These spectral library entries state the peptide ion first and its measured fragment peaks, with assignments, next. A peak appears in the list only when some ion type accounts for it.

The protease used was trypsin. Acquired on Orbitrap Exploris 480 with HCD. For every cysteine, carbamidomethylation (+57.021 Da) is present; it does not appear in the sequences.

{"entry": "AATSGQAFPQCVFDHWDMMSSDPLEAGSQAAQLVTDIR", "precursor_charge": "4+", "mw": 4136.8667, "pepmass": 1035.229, "mzs": [101.071, 102.055, 120.081, 143.082, 175.119, 183.149, 200.103, 211.144, 216.098, 226.119, 244.129, 273.120, 288.203, 313.151, 340.188, 344.157, 403.230, 498.234, 504.278, 516.243, 569.265, 587.279, 603.348, 734.346, 844.492, 915.528, 986.565, 1090.949, 1114.634, 1226.502, 1235.502, 1241.653, 1258.675, 1329.709], "intensities": [28, 10, 17, 13, 42, 18, 14, 14, 16, 13, 20, 10, 79, 10, 39, 16, 25, 10, 71, 18, 12, 32, 63, 43, 56, 100, 73, 14, 29, 14, 54, 12, 42, 29], "ion": ["imm Q", "imm E", "imm F", "b(2)", "y(1)", "int(PL-CO)", "int(QA)", "int(PL)", "int(SQ)", "b(3)-H2O", "b(3)", "int(SGQ)", "y(2)", "b(4)-H2O", "int(PLE)", "int(SGQA)", "y(3)", "b(6)-H2O", "y(4)", "b(6)", "b(7)-H2O", "b(7)", "y(5)", "b(8)", "y(7)", "y(8)", "y(9)", "b(19)++", "y(10)", "b(22)-H2O++", "b(22)++", "y(12)-NH3", "y(12)", "y(13)"]}
Estimated probability: 99%